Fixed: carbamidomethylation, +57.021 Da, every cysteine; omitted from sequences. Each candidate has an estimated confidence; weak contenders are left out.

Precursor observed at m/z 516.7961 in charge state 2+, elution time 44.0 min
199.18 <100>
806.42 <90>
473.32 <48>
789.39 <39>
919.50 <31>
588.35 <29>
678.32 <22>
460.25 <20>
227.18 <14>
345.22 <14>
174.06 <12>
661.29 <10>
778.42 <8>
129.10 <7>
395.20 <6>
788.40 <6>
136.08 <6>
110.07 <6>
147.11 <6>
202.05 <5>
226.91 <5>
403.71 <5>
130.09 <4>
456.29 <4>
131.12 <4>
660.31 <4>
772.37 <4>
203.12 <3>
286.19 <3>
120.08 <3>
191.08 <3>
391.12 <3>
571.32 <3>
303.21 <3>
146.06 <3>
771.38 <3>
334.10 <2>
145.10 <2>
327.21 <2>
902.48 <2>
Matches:
1) LIW[Dioxidation]DGLRK [0.90]
Elemental formula: C47H77N13O13
Monoisotopic mass: 1031.5764 Da
Error: +1.2 ppm
Intensity explained: 79%
Bond coverage: 6 of 7
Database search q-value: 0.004
Peak assignments:
147.11	y1
303.21	y2
473.32	y4
588.35	y5
806.42	y6
403.71	y6²⁺
919.50	y7
460.25	y7²⁺
227.18	b2
129.10	y1-H2O
130.09	y1-NH3
286.19	y2-NH3
456.29	y4-NH3
571.32	y5-NH3
788.40	y6-H2O
789.39	y6-NH3
395.20	y6-NH3²⁺
902.48	y7-NH3
199.18	a2
327.21	GLR internal
334.10	W[Dioxidation]D internal
391.12	W[Dioxidation]DG internal

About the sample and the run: The sample is from Doryteuthis pealeii. Multi-protease digestion; acetyl-lysine, ADP-ribosylation remnant (snake venom phosphodiesterase) and ubiquitin remnant enrichments with matching abundance runs; LC-MS/MS on an Orbitrap Exploris 480. The peptides come from proteins digested with trypsin. Instrument used: Orbitrap Exploris 480. Fragmentation used: HCD.